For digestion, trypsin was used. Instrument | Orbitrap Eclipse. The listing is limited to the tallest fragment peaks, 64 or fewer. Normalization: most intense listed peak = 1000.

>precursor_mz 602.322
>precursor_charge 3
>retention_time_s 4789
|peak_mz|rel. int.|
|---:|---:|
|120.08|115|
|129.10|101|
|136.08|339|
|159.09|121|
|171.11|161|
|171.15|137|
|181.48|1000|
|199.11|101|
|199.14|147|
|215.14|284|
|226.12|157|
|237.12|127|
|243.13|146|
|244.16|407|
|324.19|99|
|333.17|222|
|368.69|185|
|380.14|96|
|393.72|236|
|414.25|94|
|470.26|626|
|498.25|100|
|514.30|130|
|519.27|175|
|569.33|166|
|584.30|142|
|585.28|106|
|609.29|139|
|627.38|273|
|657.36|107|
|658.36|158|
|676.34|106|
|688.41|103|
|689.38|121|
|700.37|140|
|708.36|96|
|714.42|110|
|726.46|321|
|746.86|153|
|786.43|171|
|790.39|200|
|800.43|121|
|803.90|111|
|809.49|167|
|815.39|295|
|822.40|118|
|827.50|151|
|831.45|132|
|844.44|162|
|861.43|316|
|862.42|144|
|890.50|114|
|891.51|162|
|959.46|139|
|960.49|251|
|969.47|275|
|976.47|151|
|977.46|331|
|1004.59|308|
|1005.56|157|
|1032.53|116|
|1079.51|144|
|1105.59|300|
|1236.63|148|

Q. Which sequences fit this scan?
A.
  KGINTLVTYDMVPEPK | 99%

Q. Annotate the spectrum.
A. 470.26 -> y4, 244.16 -> y2, 136.08 -> imm(Y), 726.46 -> b7, 1105.59 -> b10, 815.39 -> y7, 627.38 -> b6, 809.49 -> b8-H2O, 569.33 -> y5, 827.50 -> b8, 1236.63 -> b11, 1079.51 -> y9, 700.37 -> y6, 514.30 -> b5, 129.10 -> y1-H2O, 708.36 -> b13-NH3^2, 380.14 -> internal TYD, 414.25 -> b8^2

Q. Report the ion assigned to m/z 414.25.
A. Peak at m/z 414.25, assigned b8^2: the first 8 residues (KGINTLVT), charge 2+.

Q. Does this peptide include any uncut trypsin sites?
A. The sequence shows 1: after K1.

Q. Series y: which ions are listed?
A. y2, y4, y5, y6, y7 and y9.

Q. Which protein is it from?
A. Cytochrome c oxidase subunit 5A, mitochondrial (COX5A, P20674), residues 72 to 87.